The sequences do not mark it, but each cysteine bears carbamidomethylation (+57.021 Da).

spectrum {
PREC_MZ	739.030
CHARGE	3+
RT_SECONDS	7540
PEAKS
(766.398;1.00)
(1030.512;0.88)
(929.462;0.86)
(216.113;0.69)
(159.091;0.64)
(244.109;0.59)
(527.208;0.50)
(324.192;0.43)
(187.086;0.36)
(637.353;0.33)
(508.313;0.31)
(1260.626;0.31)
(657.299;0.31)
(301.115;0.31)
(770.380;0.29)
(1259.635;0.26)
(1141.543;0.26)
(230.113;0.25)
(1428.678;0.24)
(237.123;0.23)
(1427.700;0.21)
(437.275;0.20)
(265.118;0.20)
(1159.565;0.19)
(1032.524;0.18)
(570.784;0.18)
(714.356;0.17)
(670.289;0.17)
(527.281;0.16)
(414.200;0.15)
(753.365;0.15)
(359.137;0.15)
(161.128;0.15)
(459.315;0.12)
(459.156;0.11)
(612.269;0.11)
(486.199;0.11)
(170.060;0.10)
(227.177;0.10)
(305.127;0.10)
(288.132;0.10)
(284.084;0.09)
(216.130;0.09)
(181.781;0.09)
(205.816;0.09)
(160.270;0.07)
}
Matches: unidentified
Observed mass: 2214.068 Da

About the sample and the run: In terms of species, the sample is from Homo sapiens. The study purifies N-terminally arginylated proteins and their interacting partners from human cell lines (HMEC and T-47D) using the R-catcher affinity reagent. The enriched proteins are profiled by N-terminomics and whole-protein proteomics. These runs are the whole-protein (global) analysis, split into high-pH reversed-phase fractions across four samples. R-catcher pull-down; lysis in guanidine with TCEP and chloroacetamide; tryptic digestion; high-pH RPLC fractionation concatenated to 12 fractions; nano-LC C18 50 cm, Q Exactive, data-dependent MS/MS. Conditions of this sample: material: cell line lysate, R-catcher-enriched proteins; treatment: R-catcher pull-down (N-terminal arginylation binder); extract: whole-protein tryptic digest, high-pH RPLC fractionated; fraction: high-pH fraction 11. Protease used: trypsin. Instrument used: Q Exactive. Fragmentation used: HCD.